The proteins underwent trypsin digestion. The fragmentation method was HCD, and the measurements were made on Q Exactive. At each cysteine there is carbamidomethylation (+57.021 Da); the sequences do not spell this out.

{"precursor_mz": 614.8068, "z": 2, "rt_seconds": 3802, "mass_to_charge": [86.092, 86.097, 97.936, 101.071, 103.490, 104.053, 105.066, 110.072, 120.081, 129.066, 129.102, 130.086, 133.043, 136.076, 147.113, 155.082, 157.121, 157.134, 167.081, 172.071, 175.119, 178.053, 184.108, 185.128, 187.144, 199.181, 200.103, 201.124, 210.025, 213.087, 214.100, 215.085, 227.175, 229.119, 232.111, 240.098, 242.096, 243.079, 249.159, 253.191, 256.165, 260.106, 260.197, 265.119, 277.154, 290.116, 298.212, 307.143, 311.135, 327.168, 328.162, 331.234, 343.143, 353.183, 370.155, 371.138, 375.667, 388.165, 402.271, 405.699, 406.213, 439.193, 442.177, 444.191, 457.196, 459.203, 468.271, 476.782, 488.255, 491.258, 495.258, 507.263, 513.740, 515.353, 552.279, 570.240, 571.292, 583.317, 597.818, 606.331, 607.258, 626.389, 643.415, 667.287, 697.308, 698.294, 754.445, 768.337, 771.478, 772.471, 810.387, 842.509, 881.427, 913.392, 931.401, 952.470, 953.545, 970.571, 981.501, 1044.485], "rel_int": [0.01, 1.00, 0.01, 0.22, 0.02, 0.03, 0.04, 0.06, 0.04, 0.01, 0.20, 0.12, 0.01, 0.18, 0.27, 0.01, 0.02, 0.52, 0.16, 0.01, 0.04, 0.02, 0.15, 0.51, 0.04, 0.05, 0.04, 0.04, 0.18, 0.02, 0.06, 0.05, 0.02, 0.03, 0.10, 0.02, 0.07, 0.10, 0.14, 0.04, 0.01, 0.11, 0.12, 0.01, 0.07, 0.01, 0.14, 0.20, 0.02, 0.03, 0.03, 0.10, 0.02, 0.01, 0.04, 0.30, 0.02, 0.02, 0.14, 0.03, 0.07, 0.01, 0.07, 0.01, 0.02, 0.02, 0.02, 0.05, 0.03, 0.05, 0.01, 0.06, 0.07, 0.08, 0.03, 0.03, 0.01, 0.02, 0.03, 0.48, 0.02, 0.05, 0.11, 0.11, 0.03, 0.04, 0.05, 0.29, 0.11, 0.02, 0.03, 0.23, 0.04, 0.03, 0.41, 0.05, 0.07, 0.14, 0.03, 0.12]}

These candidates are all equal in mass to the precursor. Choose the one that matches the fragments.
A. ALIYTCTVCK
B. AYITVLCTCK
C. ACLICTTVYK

A.

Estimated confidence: 99%
Annotated peaks:
m/z 147.113: y1
m/z 307.143: y2
m/z 406.213: y3
m/z 507.263: y4
m/z 667.287: y5
m/z 768.337: y6
m/z 931.401: y7
m/z 1044.485: y8
m/z 185.128: b2
m/z 298.212: b3
m/z 129.102: y1-H2O
m/z 130.086: y1-NH3
m/z 290.116: y2-NH3
m/z 375.667: y6-H2O++
m/z 913.392: y7-H2O
m/z 457.196: y7-H2O++
m/z 513.740: y8-H2O++
m/z 157.134: a2
m/z 199.181: internal-LI-CO
m/z 201.124: internal-TV
m/z 227.175: internal-LI
m/z 232.111: internal-VC-CO
m/z 249.159: internal-IY-CO
m/z 260.106: internal-VC
m/z 265.119: internal-YT
m/z 277.154: internal-IY
m/z 86.097: imm L/I
m/z 133.043: imm C(cam)
m/z 136.076: imm Y